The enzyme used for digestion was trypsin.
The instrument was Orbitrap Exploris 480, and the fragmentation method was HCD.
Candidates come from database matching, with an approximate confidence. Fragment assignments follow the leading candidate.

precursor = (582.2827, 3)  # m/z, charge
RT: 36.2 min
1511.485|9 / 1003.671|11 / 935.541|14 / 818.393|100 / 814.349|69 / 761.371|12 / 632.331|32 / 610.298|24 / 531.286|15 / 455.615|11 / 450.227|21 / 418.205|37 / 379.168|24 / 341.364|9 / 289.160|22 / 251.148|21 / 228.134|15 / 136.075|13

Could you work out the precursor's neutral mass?
It is 1743.826 Da, since (m/z − 1.00728) × 3 gives that value.

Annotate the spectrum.
289.16 [y3], 418.21 [y4], 531.29 [y5], 632.33 [y6], 761.37 [y7], 818.39 [y8], 251.15 [b2], 610.30 [b5], 379.17 [b6(2+)], 814.35 [b7], 228.13 [internal-GIG]

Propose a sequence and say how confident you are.
HLIMDM[Oxidation]GIGETLEGGR - 95%

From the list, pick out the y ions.
y3, y4, y5, y6, y7 and y8.

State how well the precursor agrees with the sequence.
The m/z should be 582.2834 in theory, so the error is -1.2 ppm.

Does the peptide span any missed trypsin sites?
Zero missed sites.

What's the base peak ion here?
The annotation at m/z 818.393 is y8, which stands for the last 8 residues (GETLEGGR), charge 1+.